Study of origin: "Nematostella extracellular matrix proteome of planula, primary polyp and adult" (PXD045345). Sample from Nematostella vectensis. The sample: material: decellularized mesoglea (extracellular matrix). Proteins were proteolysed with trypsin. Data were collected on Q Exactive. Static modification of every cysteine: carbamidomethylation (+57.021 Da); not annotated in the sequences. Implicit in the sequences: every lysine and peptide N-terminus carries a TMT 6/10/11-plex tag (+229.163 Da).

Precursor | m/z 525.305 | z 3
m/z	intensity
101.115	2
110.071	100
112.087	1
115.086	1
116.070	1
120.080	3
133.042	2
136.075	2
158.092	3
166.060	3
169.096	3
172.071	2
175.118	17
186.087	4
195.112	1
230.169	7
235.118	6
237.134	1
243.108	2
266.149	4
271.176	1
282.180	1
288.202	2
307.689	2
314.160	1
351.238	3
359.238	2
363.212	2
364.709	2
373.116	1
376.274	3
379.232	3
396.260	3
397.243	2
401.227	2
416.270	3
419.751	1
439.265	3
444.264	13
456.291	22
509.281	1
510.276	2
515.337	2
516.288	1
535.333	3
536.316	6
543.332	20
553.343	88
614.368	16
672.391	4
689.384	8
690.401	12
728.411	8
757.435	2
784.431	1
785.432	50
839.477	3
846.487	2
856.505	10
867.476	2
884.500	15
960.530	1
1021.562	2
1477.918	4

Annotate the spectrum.
y1 = 175.12, y2 = 288.20, y3 = 359.24, y4 = 456.29, y5 = 553.34, y6 = 690.40, y8 = 846.49, y9 = 960.53, y10++ = 516.29, b2 = 444.26, b3 = 543.33, b4 = 614.37, b5 = 728.41, b6 = 785.43, b7 = 884.50, b8 = 1021.56, y1-NH3 = 158.09, y2-NH3 = 271.18, y4-NH3 = 439.27, y5-NH3 = 536.32, b7-NH3 = 867.48, a2 = 416.27, a3 = 515.34, a6 = 757.44, a7 = 856.51, int. PA = 169.10, int. NG = 172.07, int. AN = 186.09, int. PP = 195.11, int. HP = 235.12, int. VH = 237.13, int. ANG = 243.11, int. PPA = 266.15, int. PAI = 282.18, int. PPAI = 379.23, Imm-H = 110.07, Imm-R-NH3 = 112.09, intact tag = 230.17

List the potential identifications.
DVVANGVHPPAIR [99%]

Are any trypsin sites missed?
None were missed.

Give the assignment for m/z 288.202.
m/z 288.202 is labelled y2, which refers to the last 2 residues (IR), charge 1+.

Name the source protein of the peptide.
Arginine--tRNA ligase, cytoplasmic (NEMVEDRAFT_v1g229489, A7S644), residues 105 to 117.

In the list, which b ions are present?
b2, b3, b4, b5, b6, b7 and b8.